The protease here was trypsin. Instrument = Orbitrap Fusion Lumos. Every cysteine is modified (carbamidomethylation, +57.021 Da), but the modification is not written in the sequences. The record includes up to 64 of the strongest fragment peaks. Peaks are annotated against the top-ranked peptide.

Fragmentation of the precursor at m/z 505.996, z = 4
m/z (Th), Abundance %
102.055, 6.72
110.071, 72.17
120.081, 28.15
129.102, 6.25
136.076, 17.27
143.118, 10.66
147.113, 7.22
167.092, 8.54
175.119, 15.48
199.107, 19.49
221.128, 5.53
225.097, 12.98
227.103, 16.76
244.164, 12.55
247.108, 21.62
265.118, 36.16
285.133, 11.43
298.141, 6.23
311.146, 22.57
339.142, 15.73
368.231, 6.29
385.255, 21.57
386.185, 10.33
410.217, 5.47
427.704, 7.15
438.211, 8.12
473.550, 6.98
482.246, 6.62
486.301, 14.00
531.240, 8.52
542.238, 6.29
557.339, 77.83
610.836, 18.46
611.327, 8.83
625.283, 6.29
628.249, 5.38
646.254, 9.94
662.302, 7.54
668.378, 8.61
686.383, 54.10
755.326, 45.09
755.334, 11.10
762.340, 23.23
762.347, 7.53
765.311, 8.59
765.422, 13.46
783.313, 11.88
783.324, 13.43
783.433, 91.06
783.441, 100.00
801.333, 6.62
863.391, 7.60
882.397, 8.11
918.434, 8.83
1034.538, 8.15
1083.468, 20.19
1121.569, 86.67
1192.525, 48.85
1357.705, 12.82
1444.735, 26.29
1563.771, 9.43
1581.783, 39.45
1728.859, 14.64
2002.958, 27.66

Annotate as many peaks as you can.
  102.06 a1
  110.07 immonium H
  120.08 immonium F
  136.08 immonium Y
  175.12 y1
  199.11 int(TP)
  225.10 int(HS)
  227.10 int(PE)
  265.12 a2
  285.13 int(FH)
  298.14 int(PEA)
  339.14 int(SGGH)
  368.23 y3-NH3
  385.26 y3
  482.25 y14+++
  486.30 y4
  542.24 b10-H2O++
  557.34 y5
  646.25 b5-H2O
  668.38 y6-H2O
  686.38 y6
  765.42 y7-H2O
  783.32 b6-H2O
  783.43 y7
  801.33 b6
  882.40 b7-H2O
  1034.54 y10
  1083.47 b10-H2O
  1121.57 y11
  1357.71 y13
  1444.74 y14
  1563.77 y15-H2O
  1581.78 y15
  1728.86 y16

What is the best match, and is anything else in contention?
EYFHSHVSGGHPEATPLR
How sure: very high, 99%

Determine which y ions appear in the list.
y1, y3, y4, y5, y6, y7, y10, y11, y13, y14, y15 and y16.

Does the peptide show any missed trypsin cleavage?
Count: 0.